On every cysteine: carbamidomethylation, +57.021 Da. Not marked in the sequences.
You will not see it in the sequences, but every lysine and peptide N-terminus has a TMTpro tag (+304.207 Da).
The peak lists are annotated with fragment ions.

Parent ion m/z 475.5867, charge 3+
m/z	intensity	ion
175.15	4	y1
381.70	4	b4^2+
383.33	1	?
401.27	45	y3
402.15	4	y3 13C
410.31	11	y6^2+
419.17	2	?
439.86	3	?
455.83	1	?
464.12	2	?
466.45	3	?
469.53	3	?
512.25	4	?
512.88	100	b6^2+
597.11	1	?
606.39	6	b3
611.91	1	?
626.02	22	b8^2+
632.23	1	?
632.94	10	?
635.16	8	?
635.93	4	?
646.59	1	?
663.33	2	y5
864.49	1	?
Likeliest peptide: SVDRFDPER (confidence 98%)
PTMs: only the fixed ones | Molecular formula: C55[13C]7H98N16[15N]2O20 | Intensity explained: 81% | Bonds covered: 4 of 8 | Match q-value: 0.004 | Precursor neutral mass: 1423.738 Da

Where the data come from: Organism of origin: Streptomyces venezuelae. The sample: strain: NRRL B-65442; material: mycelium from agar colonies; time: 5 days; mixed channels: wild type and mtrA deletion, each on MYM agar and R2YE agar; genome: NZ_CP018074.1. The digesting enzyme was trypsin. Instrument = Orbitrap Eclipse; fragmentation = CID. Expect fragment mass errors of up to 0.5 m/z.